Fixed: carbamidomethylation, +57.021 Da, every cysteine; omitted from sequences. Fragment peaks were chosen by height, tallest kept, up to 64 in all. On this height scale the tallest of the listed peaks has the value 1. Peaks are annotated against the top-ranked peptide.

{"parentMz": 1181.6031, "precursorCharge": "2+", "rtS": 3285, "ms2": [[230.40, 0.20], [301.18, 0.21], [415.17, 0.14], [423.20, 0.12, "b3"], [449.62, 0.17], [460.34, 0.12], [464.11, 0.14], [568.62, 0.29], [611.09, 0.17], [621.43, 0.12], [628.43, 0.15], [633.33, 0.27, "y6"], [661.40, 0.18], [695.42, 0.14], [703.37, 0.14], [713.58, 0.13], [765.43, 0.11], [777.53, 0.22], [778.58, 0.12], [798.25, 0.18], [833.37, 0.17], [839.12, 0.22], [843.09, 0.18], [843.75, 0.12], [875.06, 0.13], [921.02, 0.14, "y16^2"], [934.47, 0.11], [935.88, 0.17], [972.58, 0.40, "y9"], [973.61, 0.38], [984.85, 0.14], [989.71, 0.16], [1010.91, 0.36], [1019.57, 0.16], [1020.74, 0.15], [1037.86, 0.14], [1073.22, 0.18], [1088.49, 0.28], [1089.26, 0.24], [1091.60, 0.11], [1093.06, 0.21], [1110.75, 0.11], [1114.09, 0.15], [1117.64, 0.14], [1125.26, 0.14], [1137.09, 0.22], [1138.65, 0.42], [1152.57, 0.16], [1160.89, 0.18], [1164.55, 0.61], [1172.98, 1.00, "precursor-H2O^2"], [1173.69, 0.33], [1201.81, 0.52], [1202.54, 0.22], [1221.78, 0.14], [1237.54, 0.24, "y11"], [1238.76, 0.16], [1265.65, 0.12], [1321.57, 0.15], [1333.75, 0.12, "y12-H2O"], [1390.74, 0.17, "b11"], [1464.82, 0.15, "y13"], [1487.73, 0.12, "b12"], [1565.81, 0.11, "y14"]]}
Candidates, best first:
  YCVVFQTLNHKPELSVNASR	fairly high
Calculated mass: 2361.1899 Da
Precursor neutral mass: 2361.192 Da
Residues whose order the peaks leave open: Y1-V3, F5-Q6, L8-N9, H10-K11, E13-L14, S15-R20

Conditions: Organism: Methylorubrum extorquens PA1. The sample: strain: PA1; material: bacterial cells. The protein sample was treated with trypsin for digestion. Acquisition: HCD on Orbitrap Fusion. Fragments were measured at unit resolution, so match them within 0.5 m/z.